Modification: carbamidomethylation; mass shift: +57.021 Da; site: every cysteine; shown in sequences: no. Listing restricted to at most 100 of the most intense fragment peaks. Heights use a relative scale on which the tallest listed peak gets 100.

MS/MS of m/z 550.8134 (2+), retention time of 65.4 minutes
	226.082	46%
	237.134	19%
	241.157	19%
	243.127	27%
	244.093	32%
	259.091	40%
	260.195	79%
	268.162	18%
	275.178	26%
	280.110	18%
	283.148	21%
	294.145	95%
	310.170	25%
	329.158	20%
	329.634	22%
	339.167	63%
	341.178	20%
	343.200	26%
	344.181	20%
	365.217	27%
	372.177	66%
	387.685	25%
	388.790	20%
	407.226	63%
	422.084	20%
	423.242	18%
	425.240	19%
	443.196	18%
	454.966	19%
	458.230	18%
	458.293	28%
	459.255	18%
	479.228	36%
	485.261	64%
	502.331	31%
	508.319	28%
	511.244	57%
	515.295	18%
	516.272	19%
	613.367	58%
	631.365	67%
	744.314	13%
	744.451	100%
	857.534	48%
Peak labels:
y2	260.195
y5	631.365
y6	744.451
y7	857.534
b2	244.093
b2-H2O	226.082
b3-H2O	339.167
IEE internal	372.177
LIEE internal	485.261
Proposed sequence: ENLIEELLK [almost certain]
Intensity explained: 37%
Bond coverage: 4 of 8
Neutral mass: 1099.612 Da

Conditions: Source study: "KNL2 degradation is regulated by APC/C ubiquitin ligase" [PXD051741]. In terms of species, the sample is from Arabidopsis thaliana. Sample conditions: extract: IgG bead affinity purification, in-gel tryptic digest. Protein digestion was performed with trypsin. Data were collected on maXis.